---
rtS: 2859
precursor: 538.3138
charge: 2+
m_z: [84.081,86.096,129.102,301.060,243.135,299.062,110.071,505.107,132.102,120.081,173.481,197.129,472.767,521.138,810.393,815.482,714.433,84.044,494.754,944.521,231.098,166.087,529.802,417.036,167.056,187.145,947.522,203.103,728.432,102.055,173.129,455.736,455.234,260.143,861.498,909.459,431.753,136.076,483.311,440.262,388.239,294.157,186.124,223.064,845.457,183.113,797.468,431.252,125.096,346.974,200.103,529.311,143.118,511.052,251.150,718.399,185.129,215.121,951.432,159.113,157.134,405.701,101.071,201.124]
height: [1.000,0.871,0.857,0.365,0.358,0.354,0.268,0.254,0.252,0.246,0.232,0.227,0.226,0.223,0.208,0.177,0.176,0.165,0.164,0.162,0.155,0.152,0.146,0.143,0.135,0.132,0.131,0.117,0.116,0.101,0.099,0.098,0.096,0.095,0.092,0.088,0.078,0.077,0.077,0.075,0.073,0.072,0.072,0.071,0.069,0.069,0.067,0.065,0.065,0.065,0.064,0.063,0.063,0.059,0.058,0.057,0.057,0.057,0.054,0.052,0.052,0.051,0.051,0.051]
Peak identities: 132.102 y1 +I; 947.522 y8; 260.143 b2 +KM; 388.239 b3 +K; 714.433 b6 +INV; 815.482 b7 +T; 944.521 b8 +E; 472.767 b8²⁺; 243.135 y2-H2O; 483.311 b4-H2O; 797.468 b7-H2O; 529.311 precursor-H2O²⁺; 529.802 precursor-NH3²⁺; 84.044 Imm-E-H2O; 84.081 Imm-K-NH3; 86.096 Imm-L/I; 102.055 Imm-E
First choice: KMKINVTEI
Match confidence: 99%
Other possibilities: n/a
Modified residues: none
Chemical formula: C47H86N12O14S
Calculated monoisotopic mass: 1074.6107 Da
Mass error: +2.2 ppm
Bond coverage: 6 of 8
Source protein: N-myc-interactor (NMI, Q13287)
Species: Homo sapiens
Measured neutral mass: 1074.613 Da

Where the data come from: Taxonomy: Homo sapiens. Conditions of this sample: run type: fraction series; strain: SK-N-MC expressing HLA-A*02:01; material: cells; health: Ewing sarcoma; treatment: interferon gamma; dose: 100 IU/mL; time: 24 h; extract: HLA class I peptides (bb7.2 immunoprecipitation); fraction: 10. Which protease was used? None; the peptides were measured undigested. Acquisition: HCD on Orbitrap Fusion.